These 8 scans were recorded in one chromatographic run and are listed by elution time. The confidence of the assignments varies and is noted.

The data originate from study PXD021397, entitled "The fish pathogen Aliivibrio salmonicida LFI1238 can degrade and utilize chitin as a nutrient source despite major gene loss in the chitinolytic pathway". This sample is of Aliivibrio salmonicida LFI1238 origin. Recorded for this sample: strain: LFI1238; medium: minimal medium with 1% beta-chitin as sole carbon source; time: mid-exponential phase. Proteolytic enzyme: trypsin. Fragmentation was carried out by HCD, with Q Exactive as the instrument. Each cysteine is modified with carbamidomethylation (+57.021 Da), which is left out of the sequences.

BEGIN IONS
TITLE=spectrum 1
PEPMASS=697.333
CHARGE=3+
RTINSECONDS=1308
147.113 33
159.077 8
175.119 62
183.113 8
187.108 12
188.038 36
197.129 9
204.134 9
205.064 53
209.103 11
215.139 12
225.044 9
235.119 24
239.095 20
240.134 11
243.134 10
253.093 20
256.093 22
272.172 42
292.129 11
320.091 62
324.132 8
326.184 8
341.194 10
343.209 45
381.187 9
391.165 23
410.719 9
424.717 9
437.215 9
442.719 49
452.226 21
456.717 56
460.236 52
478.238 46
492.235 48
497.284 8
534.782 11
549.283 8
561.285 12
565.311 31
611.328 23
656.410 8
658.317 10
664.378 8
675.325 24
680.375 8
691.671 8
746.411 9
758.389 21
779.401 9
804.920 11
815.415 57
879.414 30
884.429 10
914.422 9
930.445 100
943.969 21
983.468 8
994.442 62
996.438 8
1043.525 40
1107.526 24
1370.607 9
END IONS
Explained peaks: none
Best candidate: no reliable match

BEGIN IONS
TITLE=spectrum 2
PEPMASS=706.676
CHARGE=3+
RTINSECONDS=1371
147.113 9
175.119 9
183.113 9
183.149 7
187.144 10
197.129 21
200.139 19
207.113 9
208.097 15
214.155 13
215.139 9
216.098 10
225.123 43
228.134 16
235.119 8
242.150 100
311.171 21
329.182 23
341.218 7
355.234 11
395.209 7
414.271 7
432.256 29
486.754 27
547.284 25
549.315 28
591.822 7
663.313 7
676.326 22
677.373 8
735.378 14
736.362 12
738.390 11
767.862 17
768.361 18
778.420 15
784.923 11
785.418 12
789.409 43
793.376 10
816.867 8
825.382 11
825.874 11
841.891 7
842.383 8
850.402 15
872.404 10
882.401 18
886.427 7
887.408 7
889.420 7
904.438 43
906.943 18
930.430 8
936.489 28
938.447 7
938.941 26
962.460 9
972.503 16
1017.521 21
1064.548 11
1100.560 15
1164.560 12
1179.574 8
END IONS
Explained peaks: none
Best candidate: no confident match

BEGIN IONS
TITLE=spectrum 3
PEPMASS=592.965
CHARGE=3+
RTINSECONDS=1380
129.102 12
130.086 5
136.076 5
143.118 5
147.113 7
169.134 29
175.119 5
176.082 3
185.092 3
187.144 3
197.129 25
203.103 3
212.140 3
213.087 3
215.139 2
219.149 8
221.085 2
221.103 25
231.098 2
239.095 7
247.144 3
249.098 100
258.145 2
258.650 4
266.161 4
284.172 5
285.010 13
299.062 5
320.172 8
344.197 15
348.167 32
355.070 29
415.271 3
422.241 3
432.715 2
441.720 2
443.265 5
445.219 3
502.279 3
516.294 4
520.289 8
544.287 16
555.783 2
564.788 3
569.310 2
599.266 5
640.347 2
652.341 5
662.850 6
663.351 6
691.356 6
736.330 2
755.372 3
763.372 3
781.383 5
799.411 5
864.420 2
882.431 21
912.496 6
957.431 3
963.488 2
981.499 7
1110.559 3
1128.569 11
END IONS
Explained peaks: none
Best candidate: unidentified

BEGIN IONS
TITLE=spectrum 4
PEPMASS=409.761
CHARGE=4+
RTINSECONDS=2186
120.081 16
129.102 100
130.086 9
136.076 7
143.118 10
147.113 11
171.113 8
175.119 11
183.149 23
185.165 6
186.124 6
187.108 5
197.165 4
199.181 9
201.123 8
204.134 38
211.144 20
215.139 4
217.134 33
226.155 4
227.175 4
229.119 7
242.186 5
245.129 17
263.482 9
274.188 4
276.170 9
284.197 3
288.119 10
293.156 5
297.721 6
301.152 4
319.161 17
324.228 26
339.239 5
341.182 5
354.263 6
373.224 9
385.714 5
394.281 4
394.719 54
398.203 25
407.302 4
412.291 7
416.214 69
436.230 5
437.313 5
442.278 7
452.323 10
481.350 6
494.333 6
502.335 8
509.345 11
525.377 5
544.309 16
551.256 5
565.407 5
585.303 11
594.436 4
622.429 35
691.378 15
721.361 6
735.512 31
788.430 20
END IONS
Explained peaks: none
Best candidate: none found

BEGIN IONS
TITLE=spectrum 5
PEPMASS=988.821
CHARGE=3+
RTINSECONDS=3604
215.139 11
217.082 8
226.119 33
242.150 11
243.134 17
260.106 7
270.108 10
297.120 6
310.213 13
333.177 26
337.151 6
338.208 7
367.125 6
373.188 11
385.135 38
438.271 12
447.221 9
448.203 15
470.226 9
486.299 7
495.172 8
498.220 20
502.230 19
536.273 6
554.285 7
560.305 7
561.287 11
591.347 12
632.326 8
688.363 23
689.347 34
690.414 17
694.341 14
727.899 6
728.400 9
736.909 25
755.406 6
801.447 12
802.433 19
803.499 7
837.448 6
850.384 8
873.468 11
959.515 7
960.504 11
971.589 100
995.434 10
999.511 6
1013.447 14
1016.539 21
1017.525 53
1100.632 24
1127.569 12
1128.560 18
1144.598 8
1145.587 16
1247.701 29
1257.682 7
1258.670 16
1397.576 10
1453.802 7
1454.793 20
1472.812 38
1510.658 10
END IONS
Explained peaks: {"a2": 215.139, "int(ALG)": 242.150, "b2": 243.134, "int(PGD)": 270.108, "int(LPV)": 310.213, "y3": 333.177, "b3-H2O": 338.208, "int(PGDD)": 385.135, "int(PVIQ)": 438.271, "y4": 447.221, "int(SEYD)": 495.172, "int(PGDDL)": 498.220, "b5-H2O": 554.285, "y5": 560.305, "y7": 688.363, "y8": 801.447, "b7": 850.384, "y10": 959.515, "b8-H2O": 995.434, "y11-NH3": 999.511, "b8": 1013.447, "y11": 1016.539, "y12-NH3": 1127.569, "y12": 1144.598, "y13": 1257.682, "b12": 1397.576, "y15": 1453.802, "y15 iso1": 1454.793, "b13": 1510.658}
Best candidate: ELLSEYDYPGDDLPVIQGSALGALNGEK picked at isotope +1 (90%)
Calculated mass: 2962.4448 Da

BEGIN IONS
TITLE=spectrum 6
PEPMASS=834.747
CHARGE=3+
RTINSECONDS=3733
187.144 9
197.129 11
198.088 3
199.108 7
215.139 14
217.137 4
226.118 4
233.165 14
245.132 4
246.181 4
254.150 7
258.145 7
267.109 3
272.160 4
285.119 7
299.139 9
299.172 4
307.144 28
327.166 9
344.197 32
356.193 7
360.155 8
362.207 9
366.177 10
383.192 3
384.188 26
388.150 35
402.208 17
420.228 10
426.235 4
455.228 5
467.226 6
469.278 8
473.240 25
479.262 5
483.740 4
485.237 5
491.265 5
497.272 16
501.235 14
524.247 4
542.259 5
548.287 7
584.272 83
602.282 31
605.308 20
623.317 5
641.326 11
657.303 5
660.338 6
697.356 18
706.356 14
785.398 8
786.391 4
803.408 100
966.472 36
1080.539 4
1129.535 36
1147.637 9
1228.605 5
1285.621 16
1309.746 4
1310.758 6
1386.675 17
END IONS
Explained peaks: none
Best candidate: no reliable match

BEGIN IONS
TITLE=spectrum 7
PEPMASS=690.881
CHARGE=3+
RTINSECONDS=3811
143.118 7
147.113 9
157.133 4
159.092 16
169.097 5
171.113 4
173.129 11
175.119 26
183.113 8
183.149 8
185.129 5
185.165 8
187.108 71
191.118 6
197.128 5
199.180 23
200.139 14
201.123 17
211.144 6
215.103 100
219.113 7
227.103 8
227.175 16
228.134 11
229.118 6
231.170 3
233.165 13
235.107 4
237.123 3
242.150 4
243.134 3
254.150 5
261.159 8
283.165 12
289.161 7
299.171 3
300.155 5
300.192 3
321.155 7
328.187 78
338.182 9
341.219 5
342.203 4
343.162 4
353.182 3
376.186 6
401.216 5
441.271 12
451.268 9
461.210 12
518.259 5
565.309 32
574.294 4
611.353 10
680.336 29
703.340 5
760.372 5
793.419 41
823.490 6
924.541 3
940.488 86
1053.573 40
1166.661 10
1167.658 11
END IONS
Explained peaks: none
Best candidate: none found
Seems to contain ions of: DVLLFIDNIYR, 2+, precursor 690.88. Ions: y1 175.119, b2 215.103, b3 328.187, y2 338.182, b4 441.271, y3 451.268, y4 565.309, y5 680.336, y6 793.419, y7 940.488, y8 1053.573, y9 1166.661

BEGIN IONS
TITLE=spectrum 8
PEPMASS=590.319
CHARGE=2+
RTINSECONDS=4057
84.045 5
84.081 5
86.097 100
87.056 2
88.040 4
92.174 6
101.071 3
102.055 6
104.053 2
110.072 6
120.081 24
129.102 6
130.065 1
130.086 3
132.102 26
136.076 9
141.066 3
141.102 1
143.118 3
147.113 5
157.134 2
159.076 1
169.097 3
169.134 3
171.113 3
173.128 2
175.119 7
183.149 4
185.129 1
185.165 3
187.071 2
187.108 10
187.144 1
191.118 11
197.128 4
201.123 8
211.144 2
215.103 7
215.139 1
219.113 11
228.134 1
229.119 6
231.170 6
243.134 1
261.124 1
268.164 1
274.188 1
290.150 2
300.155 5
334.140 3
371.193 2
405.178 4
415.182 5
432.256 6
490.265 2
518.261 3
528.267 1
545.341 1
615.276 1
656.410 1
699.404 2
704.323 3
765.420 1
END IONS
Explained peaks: none
Best candidate: no peptide assigned